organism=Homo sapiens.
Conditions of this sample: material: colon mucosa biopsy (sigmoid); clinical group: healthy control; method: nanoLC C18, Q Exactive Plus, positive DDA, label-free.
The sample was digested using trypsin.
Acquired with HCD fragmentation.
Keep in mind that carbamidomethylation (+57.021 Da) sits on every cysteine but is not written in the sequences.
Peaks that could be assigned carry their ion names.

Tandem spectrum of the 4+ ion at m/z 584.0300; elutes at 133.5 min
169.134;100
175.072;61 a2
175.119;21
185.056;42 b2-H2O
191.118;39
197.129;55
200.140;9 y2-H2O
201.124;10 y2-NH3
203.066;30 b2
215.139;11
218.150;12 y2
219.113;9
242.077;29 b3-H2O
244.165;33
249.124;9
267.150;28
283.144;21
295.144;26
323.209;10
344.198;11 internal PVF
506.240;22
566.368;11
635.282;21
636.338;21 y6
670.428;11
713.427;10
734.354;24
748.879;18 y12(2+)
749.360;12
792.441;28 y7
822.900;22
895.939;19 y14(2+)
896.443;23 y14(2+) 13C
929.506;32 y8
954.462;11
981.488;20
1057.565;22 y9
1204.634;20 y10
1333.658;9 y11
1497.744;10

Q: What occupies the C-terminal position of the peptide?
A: Lysine (K)

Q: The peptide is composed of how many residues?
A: Peptide length = 20 residues.

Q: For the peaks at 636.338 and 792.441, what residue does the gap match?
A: Here the gap is 156.103, a match for arginine (R) with its residue mass of 156.101.

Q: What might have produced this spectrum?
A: DSGSPVFFYEFQHRPSSFAK
How sure: near certain, 99%

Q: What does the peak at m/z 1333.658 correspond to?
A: At m/z 1333.658: y11, corresponding to the last 11 residues (EFQHRPSSFAK), charge 1+.

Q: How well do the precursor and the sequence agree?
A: Theoretical m/z 584.0301; mass error -0.2 ppm.